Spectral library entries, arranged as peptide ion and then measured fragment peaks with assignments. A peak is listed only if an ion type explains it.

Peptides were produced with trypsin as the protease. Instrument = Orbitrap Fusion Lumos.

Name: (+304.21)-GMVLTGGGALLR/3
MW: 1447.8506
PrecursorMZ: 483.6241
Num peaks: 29
159.076 4 int(TG)
175.118 11 y1+
215.139 3 int(LT)
242.150 2 int(GAL)
243.108 5 int(GGGA)
271.176 7 y2-NH3+
273.119 1 int(TGGG)
288.202 5 y2+
299.171 2 int(GGAL)
305.214 2 whole tag
362.235 26 b1+
363.716 1 y8-H2O++
384.260 3 y3-NH3+
401.286 9 y3+
465.280 17 a2+
472.323 6 y4+
493.275 94 b2+
529.344 12 y5+
564.348 22 a3+
586.366 30 y6+
592.343 100 b3+
626.362 3 y7-NH3+
643.387 67 y7+
677.432 3 a4+
705.427 22 b4+
726.423 2 y8-H2O+
744.434 47 y8+
839.508 6 y9-H2O+
857.519 6 y9+
Conf.: 0.99

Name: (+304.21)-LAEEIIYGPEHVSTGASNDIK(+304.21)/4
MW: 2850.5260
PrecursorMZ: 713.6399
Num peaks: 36
110.071 2 immonium H
136.076 5 immonium Y
202.082 4 int(SN)
230.077 4 int(ND)
305.214 4 whole tag
317.109 4 int(SND)
418.299 9 b1+
421.186 2 int(GPEH)
451.320 100 y1+
489.335 4 b2+
495.775 2 y7-H2O++
564.404 21 y2+
618.378 10 b3+
679.430 10 y3+
719.427 3 a4+
747.420 56 b4+
776.442 3 y4-NH3+
778.917 13 b11++
793.474 4 y4+
828.456 9 b12++
832.509 4 a5+
858.452 3 y14++
860.504 42 b5+
871.966 7 b13++
922.487 3 b14++
941.995 4 b15-H2O++
951.002 5 b15++
973.593 16 b6+
986.523 7 b16++
1021.036 3 b17-H2O++
1030.043 3 b17++
1136.652 6 b7+
1144.575 9 b19++
1193.672 5 b8+
1196.638 3 y9+
1419.762 2 b10+
Conf.: 0.99

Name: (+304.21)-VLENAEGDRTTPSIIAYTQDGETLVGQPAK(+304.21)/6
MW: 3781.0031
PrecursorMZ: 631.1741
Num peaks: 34
136.075 17 immonium Y
186.087 7 int(NA)
187.071 4 int(EG)
215.138 3 int(TL)
244.092 5 int(EN)
261.681 4 y2++
285.156 5 int(VGQ)
302.098 3 int(EGD)
305.213 8 whole tag
310.208 50 y3++
376.289 4 a1+
404.282 28 b1+
430.156 4 int(QDGE)
451.319 52 y1+
517.365 32 b2+
522.355 40 y2+
618.409 7 a3+
619.408 100 y3+
646.411 19 b3+
730.441 4 y4-NH3+
737.379 5 b11-NH3++
737.879 5 b11-NH3++ isotope
745.892 12 b11++
747.462 4 y4+
760.450 10 b4+
787.461 5 y5-NH3+
804.489 15 y5+
828.927 30 b13-H2O++
837.933 41 b13++
894.474 65 b14++
951.016 21 b15++
986.534 22 b16++
1068.071 4 b17++
1118.587 4 b18++
Conf.: 0.99